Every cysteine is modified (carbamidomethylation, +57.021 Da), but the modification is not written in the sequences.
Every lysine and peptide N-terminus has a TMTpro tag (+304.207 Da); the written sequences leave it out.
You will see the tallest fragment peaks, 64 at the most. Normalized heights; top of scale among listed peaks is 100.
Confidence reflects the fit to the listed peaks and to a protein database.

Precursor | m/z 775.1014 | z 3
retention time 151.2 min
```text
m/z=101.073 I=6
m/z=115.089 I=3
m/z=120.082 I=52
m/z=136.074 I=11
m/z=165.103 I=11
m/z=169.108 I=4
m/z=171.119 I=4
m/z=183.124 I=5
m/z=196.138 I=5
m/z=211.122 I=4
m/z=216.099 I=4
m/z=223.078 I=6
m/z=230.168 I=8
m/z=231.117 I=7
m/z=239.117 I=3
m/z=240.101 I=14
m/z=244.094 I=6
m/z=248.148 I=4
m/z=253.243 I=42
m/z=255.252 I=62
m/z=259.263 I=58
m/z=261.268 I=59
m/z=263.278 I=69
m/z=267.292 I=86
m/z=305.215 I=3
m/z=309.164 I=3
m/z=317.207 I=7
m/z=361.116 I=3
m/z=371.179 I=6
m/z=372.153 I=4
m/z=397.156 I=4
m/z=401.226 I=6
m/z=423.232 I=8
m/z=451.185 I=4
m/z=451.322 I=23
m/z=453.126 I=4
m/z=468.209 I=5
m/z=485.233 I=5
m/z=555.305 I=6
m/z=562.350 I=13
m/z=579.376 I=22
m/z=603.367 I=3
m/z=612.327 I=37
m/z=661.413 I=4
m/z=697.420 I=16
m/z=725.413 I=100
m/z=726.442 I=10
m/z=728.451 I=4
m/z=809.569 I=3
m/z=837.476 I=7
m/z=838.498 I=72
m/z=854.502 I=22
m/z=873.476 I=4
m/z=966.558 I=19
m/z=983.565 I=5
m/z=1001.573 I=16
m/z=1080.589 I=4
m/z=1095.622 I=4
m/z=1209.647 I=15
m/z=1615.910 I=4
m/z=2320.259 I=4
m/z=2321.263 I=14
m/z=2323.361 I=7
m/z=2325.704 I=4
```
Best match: SYGILQQDIFQFQK
Posterior probability: 0.99
Other contenders: none
Modified residues: only the fixed ones
Molecular formula: C96[13C]14H169N21[15N]4O29
Monoisotopic mass: 2322.2869 Da
Ions assigned: y1 451.322, y2 579.376, y3 726.442, y4 854.502, y5 1001.573, b2 555.305, b3 612.327, b4 725.413, b5 838.498, b6 966.558, b8 1209.647, y2-NH3 562.350, y4-NH3 837.476, a4 697.420, QD-CO internal 216.099, QD internal 244.094, QQD internal 372.153, LQQD internal 485.233, immonium F 120.082, immonium Y 136.074, intact tag 305.215

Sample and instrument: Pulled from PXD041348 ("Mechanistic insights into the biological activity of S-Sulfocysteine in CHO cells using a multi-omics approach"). The material is from Cricetulus griseus. Sample details: run type: fraction series; strain: CHO-K1 GS; material: cells; extract: tryptic peptides, high pH reversed-phase fraction; fraction: fraction 4. Proteolysis: trypsin. Instrument of acquisition: timsTOF Pro.